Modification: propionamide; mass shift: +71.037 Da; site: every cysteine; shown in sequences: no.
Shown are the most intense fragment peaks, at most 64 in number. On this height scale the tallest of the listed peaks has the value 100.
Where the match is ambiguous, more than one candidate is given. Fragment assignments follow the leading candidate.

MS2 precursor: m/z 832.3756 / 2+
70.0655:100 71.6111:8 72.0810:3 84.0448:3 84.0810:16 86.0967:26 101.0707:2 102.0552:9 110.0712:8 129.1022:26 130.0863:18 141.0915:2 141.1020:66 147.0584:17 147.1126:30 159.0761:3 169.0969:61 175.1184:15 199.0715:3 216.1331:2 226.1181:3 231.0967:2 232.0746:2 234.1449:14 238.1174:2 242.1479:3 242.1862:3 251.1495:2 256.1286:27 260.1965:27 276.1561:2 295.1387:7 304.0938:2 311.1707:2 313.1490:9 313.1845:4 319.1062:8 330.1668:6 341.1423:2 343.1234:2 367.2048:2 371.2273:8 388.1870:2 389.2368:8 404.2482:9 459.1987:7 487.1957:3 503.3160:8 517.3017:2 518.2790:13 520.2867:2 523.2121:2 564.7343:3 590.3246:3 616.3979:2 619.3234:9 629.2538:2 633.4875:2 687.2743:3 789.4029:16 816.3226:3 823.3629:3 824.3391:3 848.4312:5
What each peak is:
147.1126	y1
260.1965	y2
389.2368	y3
518.2790	y4
619.3234	y5
848.4312	y7
169.0969	b2
256.1286	b3
313.1490	b4
487.1957	b5
687.2743	b7
816.3226	b8
129.1022	y1-18
130.0863	y1-17
242.1862	y2-18
371.2273	y3-18
238.1174	b3-18
295.1387	b4-18
141.1020	a2
459.1987	a5
823.3629	p-18(2+)
159.0761	int. AS
231.0967	int. ET
232.0746	int. GC
304.0938	int. CE
319.1062	int. SGC
70.0655	immonium P
84.0448	immonium E-18
84.0810	immonium K-17
86.0967	immonium L/I
101.0707	immonium Q
102.0552	immonium E
Match: PASGCEAETQTEELK, probability 99%
Modifications: only the fixed ones
Formula: C67H110N18O29S
Precursor mass error: -2.4 ppm
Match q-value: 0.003
Protein match: Cation-independent mannose-6-phosphate receptor (IGF2R, P11717)
Residues whose order the peaks leave open: P1-A2, E6-A7, T9-Q10

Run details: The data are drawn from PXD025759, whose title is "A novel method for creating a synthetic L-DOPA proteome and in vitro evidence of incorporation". Source species: Homo sapiens. Experimental condition: strain: SH-SY5Y; material: cell lysate tryptic digest (pooled, untreated cells); treatment: none (unconverted control digest); dose: none. The proteins were cleaved with trypsin. These spectra were measured on Q Exactive.